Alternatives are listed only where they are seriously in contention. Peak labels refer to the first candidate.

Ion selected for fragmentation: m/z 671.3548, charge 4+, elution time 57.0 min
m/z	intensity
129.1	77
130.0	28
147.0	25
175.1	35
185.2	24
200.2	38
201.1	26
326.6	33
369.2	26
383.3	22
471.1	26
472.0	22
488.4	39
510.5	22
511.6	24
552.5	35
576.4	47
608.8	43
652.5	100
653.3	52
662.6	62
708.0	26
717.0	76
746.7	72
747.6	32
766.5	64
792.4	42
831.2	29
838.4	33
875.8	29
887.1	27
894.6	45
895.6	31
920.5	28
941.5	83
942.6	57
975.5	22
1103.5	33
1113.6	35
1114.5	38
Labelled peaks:
175.1: y1+ +R
838.4: y7+
975.5: y8+ +H
488.4: y8++
1103.5: y10+ +GA
552.5: y10++
608.8: y11++ +L
717.0: y13++ +ES
766.5: y14++ +V
831.2: y15++ +E
510.5: b4+
383.3: b7++ +AAL
894.6: b8+ +E
576.4: b10++ +QE
708.0: y13-H2O++
511.6: y14+++ or b9++
652.5: y12++ or b6+
895.6: b8+ isotope
Candidate: KRPQAALEQEVESLGAHLNAYTTR (99%)
Mods: none
Formula: C115H188N36O38
Precursor mass error: +0.6 ppm
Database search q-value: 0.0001

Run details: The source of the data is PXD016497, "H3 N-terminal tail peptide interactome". The sample was sourced from Xenopus laevis. Recorded for this sample: material: egg extract; extract: biotinylated H3.3 N-terminal tail peptide pull-down, streptavidin beads. The peptides result from digestion with trypsin. Data were collected with HCD fragmentation on Orbitrap Fusion. Fragments were measured at unit resolution, so match them within 0.5 m/z.